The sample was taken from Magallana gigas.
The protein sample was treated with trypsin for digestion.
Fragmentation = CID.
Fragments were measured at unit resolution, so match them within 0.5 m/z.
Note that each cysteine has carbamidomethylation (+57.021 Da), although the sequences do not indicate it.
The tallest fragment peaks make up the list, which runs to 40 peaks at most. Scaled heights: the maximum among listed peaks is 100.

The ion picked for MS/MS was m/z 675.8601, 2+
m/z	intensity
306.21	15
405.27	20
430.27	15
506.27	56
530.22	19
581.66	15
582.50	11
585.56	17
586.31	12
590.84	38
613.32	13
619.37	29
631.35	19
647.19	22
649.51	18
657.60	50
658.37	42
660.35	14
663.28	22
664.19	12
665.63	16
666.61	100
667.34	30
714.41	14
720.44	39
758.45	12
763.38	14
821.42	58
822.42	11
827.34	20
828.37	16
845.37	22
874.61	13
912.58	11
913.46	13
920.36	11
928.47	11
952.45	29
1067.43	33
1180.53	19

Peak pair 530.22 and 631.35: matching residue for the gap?
Peak-to-peak difference 101.13; matches threonine (T), residue mass 101.05.

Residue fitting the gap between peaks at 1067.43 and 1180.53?
The gap amounts to 113.10; the matching residue is leucine or isoleucine (L/I) at residue mass 113.08.

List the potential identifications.
VALDMTTLTVMR
Confidence: 0.99

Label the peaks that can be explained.
ion	m/z
y2	306.21
y3	405.27
y4	506.27
b5	530.22
y10++	590.84
b6-H2O	613.32
y5	619.37
b6	631.35
prec-H2O++	666.61
b7-H2O	714.41
y6	720.44
y7	821.42
y7 M+1	822.42
b8-H2O	827.34
b8	845.37
b9-H2O	928.47
y8	952.45
y9	1067.43
y10	1180.53